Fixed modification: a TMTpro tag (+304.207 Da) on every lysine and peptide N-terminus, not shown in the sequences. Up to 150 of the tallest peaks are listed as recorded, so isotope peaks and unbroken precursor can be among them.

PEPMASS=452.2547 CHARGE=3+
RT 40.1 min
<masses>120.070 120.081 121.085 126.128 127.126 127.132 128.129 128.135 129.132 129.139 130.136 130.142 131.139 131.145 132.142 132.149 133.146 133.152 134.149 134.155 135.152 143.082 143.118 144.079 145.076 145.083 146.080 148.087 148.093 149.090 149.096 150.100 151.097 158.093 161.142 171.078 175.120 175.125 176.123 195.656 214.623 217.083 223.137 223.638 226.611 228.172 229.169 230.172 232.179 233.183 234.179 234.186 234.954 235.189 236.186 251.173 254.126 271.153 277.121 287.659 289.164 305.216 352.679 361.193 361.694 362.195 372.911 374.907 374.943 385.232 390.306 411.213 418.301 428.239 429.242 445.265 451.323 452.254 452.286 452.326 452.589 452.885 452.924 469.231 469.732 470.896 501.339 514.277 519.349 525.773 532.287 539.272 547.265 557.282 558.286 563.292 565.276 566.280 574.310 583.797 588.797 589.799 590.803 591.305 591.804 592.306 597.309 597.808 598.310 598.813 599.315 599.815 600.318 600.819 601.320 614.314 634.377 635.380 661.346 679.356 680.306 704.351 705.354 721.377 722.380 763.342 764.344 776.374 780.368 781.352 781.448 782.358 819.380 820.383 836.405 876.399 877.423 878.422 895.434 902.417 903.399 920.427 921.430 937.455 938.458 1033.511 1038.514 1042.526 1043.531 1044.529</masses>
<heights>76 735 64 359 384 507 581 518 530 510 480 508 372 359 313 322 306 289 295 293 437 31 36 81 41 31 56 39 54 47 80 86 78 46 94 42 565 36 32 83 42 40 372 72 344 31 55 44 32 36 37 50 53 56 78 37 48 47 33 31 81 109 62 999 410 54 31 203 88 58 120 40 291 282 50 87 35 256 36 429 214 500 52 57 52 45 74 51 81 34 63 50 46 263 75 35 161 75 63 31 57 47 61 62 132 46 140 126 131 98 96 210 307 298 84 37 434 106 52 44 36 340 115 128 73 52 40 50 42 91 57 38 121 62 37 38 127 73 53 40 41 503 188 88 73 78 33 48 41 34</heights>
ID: ITDFENRR, 0.99
PTMs: only the fixed ones | Molecular formula: C52[13C]7H96N16[15N]2O18 | Calculated mass: 1353.7326 Da | Mass error: +7.2 ppm | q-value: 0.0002 | Measured neutral mass: 1353.742 Da
Peaks accounted for: y1 = 175.120, y3 = 445.265, y3 2+ = 223.137, y4 = 574.310, y4 2+ = 287.659, y5 = 721.377, y5 2+ = 361.193, y6 = 836.405, y7 = 937.455, y7 2+ = 469.231, b1 = 418.301, b2 = 519.349, b3 = 634.377, b4 = 781.448, y1-NH3 = 158.093, y3-NH3 = 428.239, y3-NH3 2+ = 214.623, y4-NH3 = 557.282, y5-NH3 = 704.351, y5-NH3 2+ = 352.679, y6-NH3 = 819.380, y7-NH3 = 920.427, b2-H2O = 501.339, a1 = 390.306, parent 3+ = 452.254, TD internal = 217.083, NR internal = 271.153, FE internal = 277.121, FENR internal = 547.265, immonium F = 120.081, intact tag = 305.216, reporter ion = 126.128, reporter ion = 127.126, reporter ion = 127.132, reporter ion = 128.129, reporter ion = 128.135, reporter ion = 129.132, reporter ion = 129.139, reporter ion = 130.136, reporter ion = 130.142, reporter ion = 131.139, reporter ion = 131.145, reporter ion = 132.142, reporter ion = 132.149, reporter ion = 133.146, reporter ion = 133.152, reporter ion = 134.149, reporter ion = 134.155, reporter ion = 135.152, immonium F iso1 = 121.085, y1 iso1 = 176.123, y3 2+ iso1 = 223.638, y5 2+ iso1 = 361.694, y5 2+ iso2 = 362.195, y3-NH3 iso1 = 429.242, parent 3+ iso1 = 452.589, parent 3+ iso2 = 452.924, y7 2+ iso1 = 469.732, y4-NH3 iso1 = 558.286, b3 iso1 = 635.380, y5-NH3 iso1 = 705.354, y5 iso1 = 722.380, y6-NH3 iso1 = 820.383, y7-NH3 iso1 = 921.430, y7 iso1 = 938.458

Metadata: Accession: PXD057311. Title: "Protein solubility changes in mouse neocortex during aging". Source organism: Mus musculus. Cleaved with trypsin. The fragmentation method was HCD, and the measurements were made on Orbitrap Exploris 480.